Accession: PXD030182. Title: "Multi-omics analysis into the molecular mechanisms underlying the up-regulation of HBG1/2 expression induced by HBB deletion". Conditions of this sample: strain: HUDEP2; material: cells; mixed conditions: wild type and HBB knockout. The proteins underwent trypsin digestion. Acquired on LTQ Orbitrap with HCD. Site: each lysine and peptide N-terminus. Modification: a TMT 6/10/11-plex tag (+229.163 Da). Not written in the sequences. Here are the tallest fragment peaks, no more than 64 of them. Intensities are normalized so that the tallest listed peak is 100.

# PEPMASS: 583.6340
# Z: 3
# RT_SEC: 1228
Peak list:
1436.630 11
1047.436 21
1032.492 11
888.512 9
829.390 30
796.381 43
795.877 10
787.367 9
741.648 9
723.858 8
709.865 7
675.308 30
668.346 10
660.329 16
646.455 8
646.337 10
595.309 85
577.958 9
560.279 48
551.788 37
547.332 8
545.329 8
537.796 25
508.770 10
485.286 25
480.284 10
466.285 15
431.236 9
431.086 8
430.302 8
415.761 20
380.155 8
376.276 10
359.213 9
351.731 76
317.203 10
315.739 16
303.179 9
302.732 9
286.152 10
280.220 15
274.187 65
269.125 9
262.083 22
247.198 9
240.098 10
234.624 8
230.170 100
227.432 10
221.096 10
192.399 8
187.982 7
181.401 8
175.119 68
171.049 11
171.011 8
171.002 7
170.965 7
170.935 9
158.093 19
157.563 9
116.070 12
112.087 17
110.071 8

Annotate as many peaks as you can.
y1	175.119
y2	303.179
y3	431.236
y4	560.279
y5	675.308
y8	1047.436
b2^2	351.731
b3^2	415.761
b4^2	480.284
b5^2	537.796
b6^2	595.309
b8^2	723.858
y1-17	158.093
y2-17	286.152
p-17^3	577.958
immonium R-17	112.087
whole tag	230.170

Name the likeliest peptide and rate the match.
KDQEDDEQQR (confidence 0.99)

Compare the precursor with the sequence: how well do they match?
Theoretical m/z = 583.6320, thus error = +3.4 ppm.

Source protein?
Rab GTPase-binding effector protein 1 (RABEP1, Q15276), residues 319 to 328.

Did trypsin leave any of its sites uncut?
1 (after K1).